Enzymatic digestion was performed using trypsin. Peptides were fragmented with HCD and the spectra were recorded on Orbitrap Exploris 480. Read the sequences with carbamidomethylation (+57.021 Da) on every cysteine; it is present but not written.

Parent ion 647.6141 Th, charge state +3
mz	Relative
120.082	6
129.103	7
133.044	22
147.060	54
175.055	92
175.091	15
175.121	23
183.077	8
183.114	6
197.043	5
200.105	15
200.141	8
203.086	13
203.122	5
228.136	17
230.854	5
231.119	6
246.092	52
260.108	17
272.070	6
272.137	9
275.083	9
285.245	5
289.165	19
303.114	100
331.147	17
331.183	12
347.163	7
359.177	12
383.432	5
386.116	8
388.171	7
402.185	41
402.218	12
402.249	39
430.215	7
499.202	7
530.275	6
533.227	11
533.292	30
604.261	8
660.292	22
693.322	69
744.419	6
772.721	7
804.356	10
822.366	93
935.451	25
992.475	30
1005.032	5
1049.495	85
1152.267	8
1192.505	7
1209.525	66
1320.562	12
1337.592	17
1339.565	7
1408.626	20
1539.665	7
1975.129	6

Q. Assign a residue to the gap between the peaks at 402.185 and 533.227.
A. Spacing 131.042 -> methionine (M), residue mass 131.040.

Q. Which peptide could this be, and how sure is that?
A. (+43.01)-MAGVMAQCGGLECMLNR
Probability correct: 90%
Lower-ranked matches: -

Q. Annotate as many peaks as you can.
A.
- 175.121: y1
- 289.165: y2
- 402.249: y3
- 533.292: y4
- 693.322: y5
- 347.163: y5(2+)
- 822.366: y6
- 935.451: y7
- 992.475: y8
- 1049.495: y9
- 1209.525: y10
- 1337.592: y11
- 1408.626: y12
- 1539.665: y13
- 175.055: b1
- 246.092: b2
- 303.114: b3
- 402.185: b4
- 533.227: b5
- 604.261: b6
- 272.137: y2-NH3
- 804.356: y6-H2O
- 1192.505: y10-NH3
- 1320.562: y11-NH3
- 660.292: y11-H2O(2+)
- 147.060: a1
- 175.091: MA-CO internal
- 200.105: AQ internal
- 200.141: LN-CO internal
- 203.086: MA internal
- 203.122: VM-CO internal
- 228.136: LN internal
- 231.119: VM internal
- 275.083: CGG internal
- 331.147: MAQ internal
- 359.177: MLN internal
- 388.171: CGGL internal
- 430.215: VMAQ internal
- 133.044: imm C(cam)

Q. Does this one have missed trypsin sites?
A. Zero missed sites.

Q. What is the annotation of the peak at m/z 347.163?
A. Ion: y5(2+). m/z: 347.163. Corresponds to the last 5 residues (CMLNR), charge 2+.

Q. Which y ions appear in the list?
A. y1, y2, y3, y4, y5, y6, y7, y8, y9, y10, y11, y12 and y13.

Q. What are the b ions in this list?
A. b1, b2, b3, b4, b5 and b6.